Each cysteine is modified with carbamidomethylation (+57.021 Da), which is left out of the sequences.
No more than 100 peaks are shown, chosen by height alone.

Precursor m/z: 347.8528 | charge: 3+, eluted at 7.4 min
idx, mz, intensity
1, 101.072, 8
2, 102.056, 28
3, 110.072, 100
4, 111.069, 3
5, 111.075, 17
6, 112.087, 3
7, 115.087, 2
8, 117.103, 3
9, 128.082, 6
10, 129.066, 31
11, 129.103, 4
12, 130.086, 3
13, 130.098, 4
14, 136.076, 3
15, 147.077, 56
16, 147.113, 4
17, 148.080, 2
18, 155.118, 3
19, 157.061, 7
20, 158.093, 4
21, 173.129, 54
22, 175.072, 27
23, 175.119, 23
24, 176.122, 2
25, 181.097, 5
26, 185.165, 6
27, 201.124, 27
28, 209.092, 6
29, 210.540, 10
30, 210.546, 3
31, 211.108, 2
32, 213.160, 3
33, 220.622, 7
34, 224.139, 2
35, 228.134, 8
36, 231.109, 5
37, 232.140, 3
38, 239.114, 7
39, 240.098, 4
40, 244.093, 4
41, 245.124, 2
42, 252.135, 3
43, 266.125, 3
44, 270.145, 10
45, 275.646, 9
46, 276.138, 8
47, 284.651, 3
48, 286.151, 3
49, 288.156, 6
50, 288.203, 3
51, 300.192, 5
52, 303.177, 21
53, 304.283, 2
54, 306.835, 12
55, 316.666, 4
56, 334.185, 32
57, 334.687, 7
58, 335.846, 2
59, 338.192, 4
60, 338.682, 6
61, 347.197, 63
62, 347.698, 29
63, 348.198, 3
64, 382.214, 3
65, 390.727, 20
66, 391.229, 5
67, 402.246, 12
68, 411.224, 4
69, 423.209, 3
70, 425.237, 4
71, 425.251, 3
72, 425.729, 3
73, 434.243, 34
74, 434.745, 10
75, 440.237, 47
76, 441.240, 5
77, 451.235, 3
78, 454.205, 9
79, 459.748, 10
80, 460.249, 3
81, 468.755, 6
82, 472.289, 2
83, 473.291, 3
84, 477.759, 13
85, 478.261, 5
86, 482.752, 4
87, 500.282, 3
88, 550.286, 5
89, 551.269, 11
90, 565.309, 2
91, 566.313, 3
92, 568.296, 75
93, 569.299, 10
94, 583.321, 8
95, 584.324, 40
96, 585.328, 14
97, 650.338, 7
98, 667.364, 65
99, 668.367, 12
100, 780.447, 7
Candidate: SSSLVQHQR
Confidence in the match: 99%
PTMs: none; Explained intensity: 66%; Bond coverage: 8 of 8; From protein: Zinc finger protein 90 homolog (ZFP90, Q8TF47); Protein positions: 322-330
Annotation: imm. Q 101.072; imm. H 110.072; imm. H isotope 111.075; imm. R-NH3 112.087; a2 147.077; a2 isotope 148.080; b2-H2O 157.061; y1-NH3 158.093; internal-SL-CO 173.129; b2 175.072; y1 175.119; y1 isotope 176.122; internal-LV-CO 185.165; internal-SL 201.124; internal-LV 213.160; y3 2+ 220.622; internal-VQ 228.134; b3-H2O 244.093; internal-QH 266.125; internal-SSL-H2O 270.145; y4-NH3 2+ 276.138; y4 2+ 284.651; y2-NH3 286.151; internal-SSL 288.156; internal-SLV 300.192; y2 303.177; y5 2+ 334.185; y5 2+ isotope 334.687; y6-NH3 2+ 382.214; y6 2+ 390.727; y6 2+ isotope 391.229; y3-NH3 423.209; y7-H2O 2+ 425.237; y7-NH3 2+ 425.729; y7 2+ 434.243; y7 2+ isotope 434.745; y3 440.237; y3 isotope 441.240; y8-H2O 2+ 468.755; y8 2+ 477.759; y8 2+ isotope 478.261; y4-H2O 550.286; y4-NH3 551.269; y4 568.296; y4 isotope 569.299; y5-NH3 650.338; y5 667.364; y5 isotope 668.367; y6 780.447

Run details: The sample comes from Homo sapiens. Protein cleavage by trypsin. For these spectra the fragmentation method was HCD.